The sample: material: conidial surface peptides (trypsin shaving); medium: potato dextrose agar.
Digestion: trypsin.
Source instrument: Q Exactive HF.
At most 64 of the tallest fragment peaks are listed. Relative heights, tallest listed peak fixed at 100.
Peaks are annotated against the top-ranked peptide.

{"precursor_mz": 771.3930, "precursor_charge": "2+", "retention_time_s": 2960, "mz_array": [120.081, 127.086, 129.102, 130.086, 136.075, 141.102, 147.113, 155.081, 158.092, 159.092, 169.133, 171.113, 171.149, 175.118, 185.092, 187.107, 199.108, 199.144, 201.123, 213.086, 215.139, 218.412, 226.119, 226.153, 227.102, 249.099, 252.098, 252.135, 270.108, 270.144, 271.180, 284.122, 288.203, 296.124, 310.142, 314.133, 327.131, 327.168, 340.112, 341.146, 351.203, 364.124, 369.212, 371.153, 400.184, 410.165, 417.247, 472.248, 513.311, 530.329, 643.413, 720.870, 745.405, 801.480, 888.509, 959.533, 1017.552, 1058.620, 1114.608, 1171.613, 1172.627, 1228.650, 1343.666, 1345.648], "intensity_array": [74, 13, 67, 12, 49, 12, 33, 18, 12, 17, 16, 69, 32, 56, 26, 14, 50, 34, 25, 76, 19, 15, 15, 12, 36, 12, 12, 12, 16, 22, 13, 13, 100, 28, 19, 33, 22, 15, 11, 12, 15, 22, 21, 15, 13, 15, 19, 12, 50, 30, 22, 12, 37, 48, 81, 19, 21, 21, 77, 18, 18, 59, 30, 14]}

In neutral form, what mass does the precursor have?
1540.771 Da, from (m/z − 1.00728) × 2.

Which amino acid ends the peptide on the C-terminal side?
Arginine (R).

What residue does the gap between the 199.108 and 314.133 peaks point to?
A difference of 115.025 is observed; it matches aspartate (D), residue mass 115.027.

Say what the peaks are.
175.118 → y1 +R
288.203 → y2 +L
417.247 → y3 +E
530.329 → y4 +L
643.413 → y5 +I
801.480 → y7 +GT
888.509 → y8 +S
1017.552 → y9 +E
1114.608 → y10 +P
1171.613 → y11 +G
1228.650 → y12 +G
1343.666 → y13 +D
720.870 → y14++ +P
199.108 → b2 +TP
314.133 → b3 +D
371.153 → b4 +G
158.092 → y1-NH3
271.180 → y2-NH3
296.124 → b3-H2O
410.165 → b5-H2O
171.113 → a2
127.086 → internal GP-CO
155.081 → internal GP
185.092 → internal PD-CO
213.086 → internal PD
215.139 → internal TI
227.102 → internal PE
270.108 → internal PDG
284.122 → internal GPE
327.131 → internal PDGG
341.146 → internal GGPE
1172.627 → y11 isotope

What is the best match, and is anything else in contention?
TPDGGPESGTILELR (secure, 99%)

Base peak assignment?
The m/z 288.203 peak is y2, meaning the last 2 residues (LR), charge 1+.

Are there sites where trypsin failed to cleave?
Missed cleavages: none.